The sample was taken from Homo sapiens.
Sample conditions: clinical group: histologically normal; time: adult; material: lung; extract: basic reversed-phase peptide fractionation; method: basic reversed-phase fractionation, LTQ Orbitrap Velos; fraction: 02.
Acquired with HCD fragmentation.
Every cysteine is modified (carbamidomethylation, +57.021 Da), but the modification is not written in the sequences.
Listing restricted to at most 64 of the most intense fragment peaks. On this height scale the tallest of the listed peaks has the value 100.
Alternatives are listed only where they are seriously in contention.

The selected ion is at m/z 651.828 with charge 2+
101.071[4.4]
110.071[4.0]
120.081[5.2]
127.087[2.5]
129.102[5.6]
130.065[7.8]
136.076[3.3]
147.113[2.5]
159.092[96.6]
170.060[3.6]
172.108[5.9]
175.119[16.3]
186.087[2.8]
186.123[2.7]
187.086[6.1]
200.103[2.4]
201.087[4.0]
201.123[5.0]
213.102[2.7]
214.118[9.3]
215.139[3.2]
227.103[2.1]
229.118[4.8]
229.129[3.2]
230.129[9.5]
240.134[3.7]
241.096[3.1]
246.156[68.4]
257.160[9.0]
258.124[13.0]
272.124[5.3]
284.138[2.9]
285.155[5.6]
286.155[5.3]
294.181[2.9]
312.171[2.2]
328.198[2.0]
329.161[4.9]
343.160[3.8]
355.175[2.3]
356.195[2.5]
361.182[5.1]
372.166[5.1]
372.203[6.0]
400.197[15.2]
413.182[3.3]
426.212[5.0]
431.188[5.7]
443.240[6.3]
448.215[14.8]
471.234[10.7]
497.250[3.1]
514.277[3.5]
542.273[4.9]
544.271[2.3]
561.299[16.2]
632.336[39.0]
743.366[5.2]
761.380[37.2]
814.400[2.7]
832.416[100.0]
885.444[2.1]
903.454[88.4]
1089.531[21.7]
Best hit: GGVWAAEAISDAR (prob. 99%)
PTMs: none; Bond coverage: 10 of 12; Observed mass: 1301.641 Da
Matched peaks:
101.071[4.4] (?)
110.071[4.0] (?)
120.081[5.2] (?)
127.087[2.5] (?)
129.102[5.6] (?)
130.065[7.8] (?)
136.076[3.3] (?)
147.113[2.5] (?)
159.092[96.6] (W immonium)
170.060[3.6] (?)
172.108[5.9] (?)
175.119[16.3] (y1)
186.087[2.8] (?)
186.123[2.7] (a3)
187.086[6.1] (?)
200.103[2.4] (?)
201.087[4.0] (internal-AE)
201.123[5.0] (internal-IS)
213.102[2.7] (?)
214.118[9.3] (b3)
215.139[3.2] (?)
227.103[2.1] (?)
229.118[4.8] (?)
229.129[3.2] (y2-NH3)
230.129[9.5] (internal-WA-CO)
240.134[3.7] (?)
241.096[3.1] (?)
246.156[68.4] (y2)
257.160[9.0] (?)
258.124[13.0] (internal-WA)
272.124[5.3] (internal-AAE)
284.138[2.9] (?)
285.155[5.6] (?)
286.155[5.3] (internal-VW)
294.181[2.9] (?)
312.171[2.2] (?)
328.198[2.0] (?)
329.161[4.9] (internal-WAA)
343.160[3.8] (internal-AAEA)
355.175[2.3] (?)
356.195[2.5] (?)
361.182[5.1] (y3)
372.166[5.1] (?)
372.203[6.0] (a4)
400.197[15.2] (b4)
413.182[3.3] (?)
426.212[5.0] (?)
431.188[5.7] (y4-NH3)
443.240[6.3] (a5)
448.215[14.8] (y4)
471.234[10.7] (b5)
497.250[3.1] (?)
514.277[3.5] (a6)
542.273[4.9] (b6)
544.271[2.3] (y5-NH3)
561.299[16.2] (y5)
632.336[39.0] (y6)
743.366[5.2] (y7-H2O)
761.380[37.2] (y7)
814.400[2.7] (y8-H2O)
832.416[100.0] (y8)
885.444[2.1] (y9-H2O)
903.454[88.4] (y9)
1089.531[21.7] (y10)